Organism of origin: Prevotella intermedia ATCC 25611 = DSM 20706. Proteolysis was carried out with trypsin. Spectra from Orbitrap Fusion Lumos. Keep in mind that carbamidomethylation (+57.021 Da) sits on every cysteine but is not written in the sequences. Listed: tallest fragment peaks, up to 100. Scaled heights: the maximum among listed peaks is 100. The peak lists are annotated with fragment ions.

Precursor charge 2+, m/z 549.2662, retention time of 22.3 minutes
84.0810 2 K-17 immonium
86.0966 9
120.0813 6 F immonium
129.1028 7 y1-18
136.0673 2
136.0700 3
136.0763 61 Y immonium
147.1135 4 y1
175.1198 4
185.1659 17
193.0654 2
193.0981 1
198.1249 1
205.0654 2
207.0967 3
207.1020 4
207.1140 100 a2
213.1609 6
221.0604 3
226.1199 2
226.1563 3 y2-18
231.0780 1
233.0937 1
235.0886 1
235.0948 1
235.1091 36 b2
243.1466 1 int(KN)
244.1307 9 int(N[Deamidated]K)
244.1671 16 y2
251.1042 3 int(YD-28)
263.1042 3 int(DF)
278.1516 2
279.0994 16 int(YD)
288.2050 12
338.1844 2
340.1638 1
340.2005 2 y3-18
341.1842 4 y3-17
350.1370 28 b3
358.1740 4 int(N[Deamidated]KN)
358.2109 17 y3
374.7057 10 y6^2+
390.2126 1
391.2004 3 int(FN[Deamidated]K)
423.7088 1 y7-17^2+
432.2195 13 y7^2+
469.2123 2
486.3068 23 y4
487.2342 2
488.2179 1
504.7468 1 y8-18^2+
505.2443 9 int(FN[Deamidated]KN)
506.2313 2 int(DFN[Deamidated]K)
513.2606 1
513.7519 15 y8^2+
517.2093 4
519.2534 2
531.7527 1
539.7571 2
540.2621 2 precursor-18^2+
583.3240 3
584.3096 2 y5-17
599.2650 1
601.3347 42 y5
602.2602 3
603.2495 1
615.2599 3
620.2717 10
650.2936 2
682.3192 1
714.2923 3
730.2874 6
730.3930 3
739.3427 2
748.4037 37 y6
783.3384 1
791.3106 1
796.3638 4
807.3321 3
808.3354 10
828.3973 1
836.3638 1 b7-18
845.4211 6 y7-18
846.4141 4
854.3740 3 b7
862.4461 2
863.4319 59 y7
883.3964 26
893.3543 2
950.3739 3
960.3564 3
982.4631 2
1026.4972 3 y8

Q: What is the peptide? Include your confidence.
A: AYDFN[Deamidated]KNPK
Confidence: firm

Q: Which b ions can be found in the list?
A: b2, b3 and b7.

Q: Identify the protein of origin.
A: TonB-dependent receptor (CUC04_01990, A0A2G9IFD4), residues 835 to 843; it is shared, with other genes numbering 13.

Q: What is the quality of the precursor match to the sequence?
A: That is an error of -1.0 ppm, since the calculated m/z is 549.2667.